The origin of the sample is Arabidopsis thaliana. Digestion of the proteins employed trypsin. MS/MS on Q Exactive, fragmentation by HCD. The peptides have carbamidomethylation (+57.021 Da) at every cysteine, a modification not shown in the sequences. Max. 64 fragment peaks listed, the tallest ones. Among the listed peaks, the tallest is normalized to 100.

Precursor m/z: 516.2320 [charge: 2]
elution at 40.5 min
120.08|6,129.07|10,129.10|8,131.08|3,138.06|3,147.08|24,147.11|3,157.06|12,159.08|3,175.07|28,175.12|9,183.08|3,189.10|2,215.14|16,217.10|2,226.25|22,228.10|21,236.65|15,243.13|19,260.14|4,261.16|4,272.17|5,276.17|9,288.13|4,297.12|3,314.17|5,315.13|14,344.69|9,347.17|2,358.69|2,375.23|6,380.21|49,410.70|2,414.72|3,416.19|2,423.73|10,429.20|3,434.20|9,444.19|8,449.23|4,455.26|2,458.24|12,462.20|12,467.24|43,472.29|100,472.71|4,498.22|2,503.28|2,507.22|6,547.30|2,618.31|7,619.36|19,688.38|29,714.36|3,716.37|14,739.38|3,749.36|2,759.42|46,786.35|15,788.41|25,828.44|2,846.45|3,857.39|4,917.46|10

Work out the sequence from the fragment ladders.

The precursor appears at m/z 516.2320 with charge 2+; its neutral mass is 1030.449 Da.

The y-ion series, read from the C-terminus, with a start of 19.018 (water plus a proton):
y1 175.12: +156.10 = R
y2 276.17: +101.05 = T
y3 375.23: +99.06 = V
y4 472.29: +97.06 = P
y5 619.36: +147.07 = F
y6 786.35: +166.99 = S(+79.97)
y7 857.39: +71.04 = A
Step from the final y ion to the whole peptide (MH+): 174.07 = possibly S + S

From these steps alone: [gap 174.07]AS(ph)FPVTR.

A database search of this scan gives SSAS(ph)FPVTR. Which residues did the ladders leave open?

Gap 174.07 -> SS (174.064)
Total: 1030.448 Da calculated, 1030.449 Da from the precursor.

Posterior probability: 99%
Explained peaks: 120.08: Imm-F, 131.08: int. SA-CO, 147.08: a2, 157.06: b2-H2O, 159.08: int. SA, 175.07: b2, 175.12: y1, 228.10: b3-H2O, 236.65: y4++, 276.17: y2, 315.13: b4-H3PO4, 344.69: y6-H3PO4++, 375.23: y3, 380.21: y7-H3PO4++, 423.73: y8-H3PO4++, 429.20: y7++, 455.26: y4-NH3, 462.20: b5-H3PO4, 467.24: parent-H3PO4++, 472.29: y4, 472.71: y8++, 507.22: parent-H2O++, 619.36: y5, 688.38: y6-H3PO4, 759.42: y7-H3PO4, 786.35: y6, 846.45: y8-H3PO4, 857.39: y7
Probably co-isolated: IEAVDLENK (2+), giving 147.11: y1, 243.13: b2, 261.16: y2, 314.17: b3, 503.28: y4, 618.31: y5, 788.41: y7, 917.46: y8